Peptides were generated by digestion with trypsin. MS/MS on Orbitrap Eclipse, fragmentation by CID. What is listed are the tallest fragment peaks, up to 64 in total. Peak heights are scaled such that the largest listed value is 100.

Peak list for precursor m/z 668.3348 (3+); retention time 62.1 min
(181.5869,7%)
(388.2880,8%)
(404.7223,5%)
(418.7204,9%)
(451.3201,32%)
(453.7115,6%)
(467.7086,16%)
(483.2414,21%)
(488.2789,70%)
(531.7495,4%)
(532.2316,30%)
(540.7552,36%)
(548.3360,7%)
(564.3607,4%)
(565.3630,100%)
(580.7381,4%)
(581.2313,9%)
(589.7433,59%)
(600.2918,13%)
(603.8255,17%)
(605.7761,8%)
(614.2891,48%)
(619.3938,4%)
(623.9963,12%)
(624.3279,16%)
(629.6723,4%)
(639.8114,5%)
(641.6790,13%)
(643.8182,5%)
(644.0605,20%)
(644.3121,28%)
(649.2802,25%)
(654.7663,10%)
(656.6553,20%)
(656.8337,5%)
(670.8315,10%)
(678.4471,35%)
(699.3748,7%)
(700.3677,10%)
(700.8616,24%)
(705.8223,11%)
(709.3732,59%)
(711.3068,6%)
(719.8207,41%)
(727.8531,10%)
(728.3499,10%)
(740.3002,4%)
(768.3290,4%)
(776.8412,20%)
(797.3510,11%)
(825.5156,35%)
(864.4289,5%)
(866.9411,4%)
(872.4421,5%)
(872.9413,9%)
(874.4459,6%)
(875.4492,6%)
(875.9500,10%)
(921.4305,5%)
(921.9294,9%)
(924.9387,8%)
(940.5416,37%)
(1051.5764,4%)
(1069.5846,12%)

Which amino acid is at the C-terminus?
Lysine, K.

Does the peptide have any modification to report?
Yep: a TMTpro tag on the N-terminus, phosphorylation on S2 and a TMTpro tag on K11.

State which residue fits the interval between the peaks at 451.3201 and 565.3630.
Observed difference: 114.0429. Matching residue: asparagine (N). Residue mass: 114.0429.

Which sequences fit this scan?
(tmtpro)-NS(ph)PNHEDFLNK(tmtpro)
Assignment confidence: 0.99

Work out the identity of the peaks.
418.7204: b5-H3PO4²⁺
451.3201: y1
467.7086: b5²⁺
483.2414: b6-H3PO4²⁺
488.2789: b2-H3PO4
532.2316: b6²⁺
540.7552: b7-H3PO4²⁺
548.3360: y2-NH3
565.3630: y2
580.7381: b7-H2O²⁺
581.2313: b7-NH3²⁺
589.7433: b7²⁺
603.8255: y7²⁺
614.2891: b8-H3PO4²⁺
654.7663: b8-NH3²⁺
670.8315: b9-H3PO4²⁺
678.4471: y3
699.3748: b4-H3PO4
700.3677: y9-H2O²⁺
700.8616: y9-NH3²⁺
709.3732: y9²⁺
711.3068: b9-NH3²⁺
719.8207: b9²⁺
727.8531: b10-H3PO4²⁺
728.3499: b10-H3PO4²⁺ M+1
740.3002: internal PNHEDF
768.3290: b10-NH3²⁺
776.8412: b10²⁺
797.3510: b4
825.5156: y4
940.5416: y5
1051.5764: y6-H2O
1069.5846: y6